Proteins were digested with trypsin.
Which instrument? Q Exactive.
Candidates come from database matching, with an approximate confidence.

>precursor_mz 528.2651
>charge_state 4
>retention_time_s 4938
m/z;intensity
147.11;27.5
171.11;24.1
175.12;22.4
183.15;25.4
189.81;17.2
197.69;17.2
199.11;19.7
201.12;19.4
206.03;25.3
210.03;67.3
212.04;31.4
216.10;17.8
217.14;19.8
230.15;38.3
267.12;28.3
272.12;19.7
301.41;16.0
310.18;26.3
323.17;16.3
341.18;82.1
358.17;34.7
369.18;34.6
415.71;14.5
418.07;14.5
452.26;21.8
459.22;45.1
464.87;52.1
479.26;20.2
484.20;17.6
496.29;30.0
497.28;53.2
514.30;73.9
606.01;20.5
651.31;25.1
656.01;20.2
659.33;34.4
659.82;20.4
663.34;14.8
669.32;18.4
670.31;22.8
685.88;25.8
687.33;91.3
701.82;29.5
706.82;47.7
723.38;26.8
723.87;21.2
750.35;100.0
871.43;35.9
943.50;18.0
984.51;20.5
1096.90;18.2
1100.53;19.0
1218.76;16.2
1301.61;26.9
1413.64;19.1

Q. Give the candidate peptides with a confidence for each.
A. KTVQGPPTSDDIFEREYK
Chance of being right: 99%

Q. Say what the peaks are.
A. y1 = 147.11; b2 = 230.15; y2 = 310.18; b5-H2O = 496.29; b5-NH3 = 497.28; b5 = 514.30; y10^2 = 651.31; y11^2 = 701.82; y12^2 = 750.35; y6 = 871.43; y7 = 984.51; y10 = 1301.61

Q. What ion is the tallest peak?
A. The annotation at m/z 750.35 is y12^2, which stands for the last 12 residues (PTSDDIFEREYK), charge 2+.

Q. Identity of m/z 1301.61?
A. Ion y10 is the peak at m/z 1301.61: the last 10 residues (SDDIFEREYK), charge 1+.